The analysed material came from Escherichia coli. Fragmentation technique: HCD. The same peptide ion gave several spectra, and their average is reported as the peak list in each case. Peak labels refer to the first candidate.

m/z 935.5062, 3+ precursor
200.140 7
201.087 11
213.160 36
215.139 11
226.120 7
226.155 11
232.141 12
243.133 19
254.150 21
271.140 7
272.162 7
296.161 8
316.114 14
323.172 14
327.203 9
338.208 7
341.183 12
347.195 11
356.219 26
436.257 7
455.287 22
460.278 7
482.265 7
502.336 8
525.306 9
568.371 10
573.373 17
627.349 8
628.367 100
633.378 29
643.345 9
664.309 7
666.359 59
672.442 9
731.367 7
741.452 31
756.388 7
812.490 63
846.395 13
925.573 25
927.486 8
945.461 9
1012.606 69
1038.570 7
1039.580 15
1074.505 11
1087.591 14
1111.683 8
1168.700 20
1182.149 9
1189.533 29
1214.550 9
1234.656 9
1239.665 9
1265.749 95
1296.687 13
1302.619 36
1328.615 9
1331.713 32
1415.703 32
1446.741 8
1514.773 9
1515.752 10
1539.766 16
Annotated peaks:
347.195	y3 +AEK
460.278	y4 +L
628.367	y6 +PA
741.452	y7 +L
812.490	y8 +A
925.573	y9 +I
1012.606	y10 +S
1111.683	y11 +V
1168.700	y12 +G
1265.749	y13 +P
633.378	y13^2+
1039.580	y21^2+
1182.149	y24^2+ +GDL
1239.665	y25^2+ +N[Deamidated]
1296.687	y26^2+ +N
213.160	b2 +VL
327.203	b3 +N
1539.766	b15
201.087	AE internal
254.150	PGV internal
272.162	SIA internal
341.183	PGVS internal
482.265	PALAE internal
525.306	PGVSIA internal
Sequence: VLNN[Deamidated]GDLGENKGVN[Deamidated]LPGVSIALPALAEK, low; alternatively VLNN[Deamidated]GDLGEN[Deamidated]KGVNLPGVSIALPALAEK, low
Protein: Pyruvate kinase I (pykF, P0AD61) | Position in protein: 146-173